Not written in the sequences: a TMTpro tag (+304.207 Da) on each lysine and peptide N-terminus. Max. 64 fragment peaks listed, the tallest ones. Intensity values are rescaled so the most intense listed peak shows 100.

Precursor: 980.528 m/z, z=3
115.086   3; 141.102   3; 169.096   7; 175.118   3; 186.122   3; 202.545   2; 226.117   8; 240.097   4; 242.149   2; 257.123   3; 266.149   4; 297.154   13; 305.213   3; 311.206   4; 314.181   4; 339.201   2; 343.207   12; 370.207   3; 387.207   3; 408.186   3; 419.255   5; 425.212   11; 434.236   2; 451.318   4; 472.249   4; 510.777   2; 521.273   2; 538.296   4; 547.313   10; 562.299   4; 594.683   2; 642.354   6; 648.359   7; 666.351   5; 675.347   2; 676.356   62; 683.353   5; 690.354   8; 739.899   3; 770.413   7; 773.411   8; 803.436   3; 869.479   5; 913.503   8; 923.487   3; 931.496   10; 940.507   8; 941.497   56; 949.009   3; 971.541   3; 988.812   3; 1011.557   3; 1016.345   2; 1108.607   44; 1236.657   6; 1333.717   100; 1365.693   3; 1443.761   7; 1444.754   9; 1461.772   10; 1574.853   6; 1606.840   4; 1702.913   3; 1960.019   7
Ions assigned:
ion	m/z
y(1)	175.118
y(3)	343.207
y(4)	472.249
y(6)	642.354
y(7)	770.413
y(8)	869.479
y(9)	940.507
y(10)	1011.557
y(11)	1108.607
y(12)	1236.657
y(13)	1333.717
y(14)	1461.772
y(15)	1574.853
y(16)	1702.913
b(1)	419.255
b(2)	547.313
b(3)	676.356
b(4)	773.411
b(6)	941.497
b(10)	1365.693
b(12)	1606.840
y(14)-H2O	1443.761
y(14)-NH3	1444.754
b(6)-H2O	923.487
a(3)	648.359
a(6)	913.503
internal PA-CO	141.102
internal PA	169.096
internal QP	226.117
internal QL	242.149
internal QQ	257.123
internal PPA	266.149
internal PAQ	297.154
internal LQP	339.201
internal QQL	370.207
internal PAQQ	425.212
internal PPAPA	434.236
internal PAQQL	538.296
internal PPAPAQ	562.299
internal PAQQLQ	666.351
cleaved tag	305.213
Candidate sequences: {"NQEPPAPAQQLQPQPAAVQGLEPAR": "99%"}
Modifications: only the fixed ones | Calculated monoisotopic mass: 2938.5586 Da | Intensity explained: 85% | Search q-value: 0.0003 | Protein match: Putative divalent cation/proton antiporter TMEM165 (Tmem165, P52875) | Position in protein: 43-67 | Protein's organism: Mus musculus | Neutral mass: 2938.562 Da

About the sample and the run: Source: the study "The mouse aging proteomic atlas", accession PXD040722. The sample derives from Mus musculus. Conditions of this sample: strain: C57BL/6J; genotype: wild type; mixed in run: ages 6, 15, 24 and 30 months. Proteolysis was carried out with trypsin. The data come from Orbitrap Fusion Lumos.